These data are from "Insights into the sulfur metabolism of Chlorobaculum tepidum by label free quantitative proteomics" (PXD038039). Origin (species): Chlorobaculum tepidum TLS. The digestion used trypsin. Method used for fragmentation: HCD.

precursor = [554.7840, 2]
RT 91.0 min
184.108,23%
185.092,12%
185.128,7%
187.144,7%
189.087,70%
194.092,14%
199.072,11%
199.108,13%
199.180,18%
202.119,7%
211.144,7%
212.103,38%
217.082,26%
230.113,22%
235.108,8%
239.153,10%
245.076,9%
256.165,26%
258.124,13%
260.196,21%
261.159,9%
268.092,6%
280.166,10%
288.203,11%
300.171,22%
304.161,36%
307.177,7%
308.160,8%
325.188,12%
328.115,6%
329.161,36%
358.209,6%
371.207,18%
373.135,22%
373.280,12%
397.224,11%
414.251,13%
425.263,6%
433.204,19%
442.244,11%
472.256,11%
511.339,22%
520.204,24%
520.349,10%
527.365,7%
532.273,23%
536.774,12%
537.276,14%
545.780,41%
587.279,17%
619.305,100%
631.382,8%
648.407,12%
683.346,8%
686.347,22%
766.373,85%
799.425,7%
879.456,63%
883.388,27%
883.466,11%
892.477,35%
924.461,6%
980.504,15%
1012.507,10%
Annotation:
ion	m/z
y2	304.16
y3	433.20
y4	532.27
y5	619.31
y6	766.37
y7	879.46
y8	980.50
b2	230.11
y4-NH3(2+)	258.12
b2-H2O	212.10
b3-H2O	325.19
b4-H2O	472.26
a2	202.12
precursor-H2O(2+)	545.78
Proposed sequence: QTLFSVEER 0.99
Measured neutral mass: 1107.553 Da | Residues whose order the peaks leave open: E8-R9